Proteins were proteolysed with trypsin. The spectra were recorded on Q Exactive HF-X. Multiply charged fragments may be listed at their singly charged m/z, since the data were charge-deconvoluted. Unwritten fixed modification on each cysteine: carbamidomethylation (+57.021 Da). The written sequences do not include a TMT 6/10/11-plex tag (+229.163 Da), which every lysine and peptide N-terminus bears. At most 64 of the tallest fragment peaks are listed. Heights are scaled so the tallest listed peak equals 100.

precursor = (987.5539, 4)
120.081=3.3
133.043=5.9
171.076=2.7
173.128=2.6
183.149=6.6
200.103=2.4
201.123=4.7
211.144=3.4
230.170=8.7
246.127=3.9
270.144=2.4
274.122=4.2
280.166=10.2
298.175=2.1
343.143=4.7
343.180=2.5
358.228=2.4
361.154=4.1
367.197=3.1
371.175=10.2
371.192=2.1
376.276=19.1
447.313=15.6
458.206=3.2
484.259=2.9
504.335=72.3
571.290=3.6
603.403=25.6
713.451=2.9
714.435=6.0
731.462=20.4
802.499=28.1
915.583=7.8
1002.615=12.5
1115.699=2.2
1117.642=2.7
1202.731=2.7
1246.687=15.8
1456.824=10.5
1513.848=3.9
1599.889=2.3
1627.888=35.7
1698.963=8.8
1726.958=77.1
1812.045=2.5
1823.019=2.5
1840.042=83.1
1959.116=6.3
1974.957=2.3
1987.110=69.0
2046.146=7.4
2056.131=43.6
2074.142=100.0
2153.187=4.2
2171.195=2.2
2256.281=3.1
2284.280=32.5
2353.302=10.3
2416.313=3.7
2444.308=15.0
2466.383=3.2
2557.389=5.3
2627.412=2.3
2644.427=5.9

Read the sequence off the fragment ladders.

Charge 4+ and m/z 987.5539 put the neutral mass of the precursor at 3946.186 Da.

y ions in order from the C-terminus, measured from water plus a proton (19.018):
y1 376.276: +357.258 = K(+229.16)
y2 447.313: +71.037 = A
y3 504.335: +57.022 = G
y4 603.403: +99.068 = V
y5 731.462: +128.059 = Q
y6 802.499: +71.037 = A
y7 915.583: +113.084 = L/I
y8 1002.615: +87.032 = S
y9 1115.699: +113.084 = L/I
y10 1202.731: +87.032 = S
Step from the last y ion to MH+: 2744.46 = a gap that this step does not resolve

The b-ion series, read from the N-terminus, with a start of 1.007 (one proton):
b1 358.228: +357.221 = Q with the terminal +229.16
b 1117.642: +759.414 = a gap that this step does not resolve
b 1246.687: +129.045 = E
b 1456.824: +210.137 = a gap that could be L/I + P
b 1513.848: +57.024 = G
b 1627.888: +114.040 = N
b 1726.958: +99.070 = V
b 1840.042: +113.084 = L/I
b 1987.110: +147.068 = F
b 2074.142: +87.032 = S
b 2171.195: +97.053 = P
b 2284.280: +113.085 = L/I
b 2444.308: +160.028 = C(+57.02)
b 2557.389: +113.081 = L/I
b 2644.427: +87.038 = S

From b 2644.427, y 1202.731 and the neutral mass: 101.04 = T

So far the sequence reads Q<759.414>E<210.137>GNVLFSPLCLSTSLSLAQVGAK, with masses in place of the unread parts. Leu and Ile weigh the same, so both are written L.

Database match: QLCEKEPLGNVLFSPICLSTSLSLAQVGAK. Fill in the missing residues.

759.414 Da is LC[Carbamidomethyl]EK[TMT6plex], whose residues add up to 759.415.
210.137 Da is PL, whose residues add up to 210.137.
Peptide mass: 3946.188 Da (calculated).

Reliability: high, 99%
Fragment assignments: immonium F at 120.081 | immonium C(cam) at 133.043 | internal LS-CO at 173.128 | internal PL-CO at 183.149 | internal AQ at 200.103 | internal LS at 201.123 | internal PL at 211.144 | cleaved tag at 230.170 | internal LC-CO at 246.127 | internal LC at 274.122 | internal SPI-H2O at 280.166 | internal SPI at 298.175 | internal CLS-H2O at 343.143 | b1 at 358.228 | internal CLS at 361.154 | internal PIC at 371.175 | y1 at 376.276 | y2 at 447.313 | internal SPIC at 458.206 | internal PICL at 484.259 | y3 at 504.335 | internal PICLS at 571.290 | y4 at 603.403 | y5-NH3 at 714.435 | y5 at 731.462 | y6 at 802.499 | y7 at 915.583 | y8 at 1002.615 | y9 at 1115.699 | b5 at 1117.642 | y10 at 1202.731 | b6 at 1246.687 | b8 at 1456.824 | b9 at 1513.848 | a10 at 1599.889 | b10 at 1627.888 | a11 at 1698.963 | b11 at 1726.958 | a12 at 1812.045 | b12-NH3 at 1823.019 | b12 at 1840.042 | a13 at 1959.116 | b13 at 1987.110 | a14 at 2046.146 | b14-H2O at 2056.131 | b14 at 2074.142 | b15-H2O at 2153.187 | b15 at 2171.195 | a16 at 2256.281 | b16 at 2284.280 | a17 at 2416.313 | b17 at 2444.308 | b18 at 2557.389 | b19-NH3 at 2627.412 | b19 at 2644.427